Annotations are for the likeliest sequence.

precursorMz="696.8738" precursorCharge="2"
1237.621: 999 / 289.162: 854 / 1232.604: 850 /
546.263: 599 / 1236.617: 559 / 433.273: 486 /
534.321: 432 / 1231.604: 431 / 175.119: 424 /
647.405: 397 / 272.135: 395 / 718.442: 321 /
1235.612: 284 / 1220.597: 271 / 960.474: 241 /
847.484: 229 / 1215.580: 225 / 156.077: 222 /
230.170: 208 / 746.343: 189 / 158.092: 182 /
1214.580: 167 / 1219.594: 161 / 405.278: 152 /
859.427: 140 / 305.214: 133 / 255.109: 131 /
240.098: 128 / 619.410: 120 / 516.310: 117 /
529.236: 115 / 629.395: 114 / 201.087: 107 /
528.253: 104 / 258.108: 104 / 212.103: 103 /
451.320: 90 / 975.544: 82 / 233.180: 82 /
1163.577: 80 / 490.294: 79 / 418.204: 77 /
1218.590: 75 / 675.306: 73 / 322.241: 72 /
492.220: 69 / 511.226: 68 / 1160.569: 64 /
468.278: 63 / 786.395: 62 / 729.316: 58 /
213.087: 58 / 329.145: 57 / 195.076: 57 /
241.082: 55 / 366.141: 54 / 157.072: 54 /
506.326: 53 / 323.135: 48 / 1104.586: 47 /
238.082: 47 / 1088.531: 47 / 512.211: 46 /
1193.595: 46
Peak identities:
175.119 y1
289.162 y2
418.204 y3
546.263 y4
675.306 y5
746.343 y6
859.427 y7
960.474 y8
433.273 b1
534.321 b2
647.405 b3
718.442 b4
847.484 b5
975.544 b6
1104.586 b7
158.092 y1-NH3
272.135 y2-NH3
528.253 y4-H2O
529.236 y4-NH3
729.316 y6-NH3
516.310 b2-H2O
629.395 b3-H2O
405.278 a1
506.326 a2
619.410 a3
201.087 AE internal
240.098 EQ-H2O internal
258.108 EQ internal
329.145 AEQ internal
305.214 whole tag
Peptide call: (+304.21)-QTIAEQENR
Confidence in the match: firm
Calculated mass: 1391.7329 Da | Mass error: +0.1 ppm | Intensity explained: 52% | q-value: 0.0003 | Neutral mass: 1391.733 Da | Residues the ladder does not order: none

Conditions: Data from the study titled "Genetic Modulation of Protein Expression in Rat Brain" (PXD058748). The sample analysed here came from Rattus norvegicus. The sample: material: whole brain. Protease: trypsin. How were the spectra acquired? On Orbitrap Fusion, using HCD.